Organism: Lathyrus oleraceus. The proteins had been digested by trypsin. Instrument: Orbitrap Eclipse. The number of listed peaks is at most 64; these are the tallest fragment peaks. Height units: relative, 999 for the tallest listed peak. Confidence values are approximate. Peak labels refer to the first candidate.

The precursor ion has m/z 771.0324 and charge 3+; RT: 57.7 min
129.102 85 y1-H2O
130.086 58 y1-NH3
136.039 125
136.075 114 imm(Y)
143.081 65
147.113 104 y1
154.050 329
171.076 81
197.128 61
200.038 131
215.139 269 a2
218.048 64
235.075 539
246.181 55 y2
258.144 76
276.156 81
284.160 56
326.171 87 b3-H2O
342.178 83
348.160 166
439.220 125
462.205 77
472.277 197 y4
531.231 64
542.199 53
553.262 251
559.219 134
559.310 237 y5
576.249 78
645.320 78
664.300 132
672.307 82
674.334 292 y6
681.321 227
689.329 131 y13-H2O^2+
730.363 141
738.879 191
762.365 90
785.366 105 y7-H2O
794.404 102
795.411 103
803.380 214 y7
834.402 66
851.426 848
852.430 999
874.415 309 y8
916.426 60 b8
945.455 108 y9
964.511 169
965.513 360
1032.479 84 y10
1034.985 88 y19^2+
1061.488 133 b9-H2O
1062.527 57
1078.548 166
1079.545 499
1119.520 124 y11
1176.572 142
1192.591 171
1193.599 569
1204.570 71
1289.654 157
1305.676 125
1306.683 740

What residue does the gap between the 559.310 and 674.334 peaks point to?
The separation is 115.024, consistent with asparagine (N) with deamidation at residue mass 115.027.

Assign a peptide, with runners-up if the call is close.
EITEEGKEYLSSAAEN[Deamidated]SPEVK
Conf.: almost certain, 99%

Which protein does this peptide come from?
Protein FATTY ACID EXPORT 3, chloroplastic (KIW84_033921, A0A9D4XY60, Pisum sativum), residues 148 to 168.

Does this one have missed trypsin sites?
Cleavage was missed after K7, for a total of 1.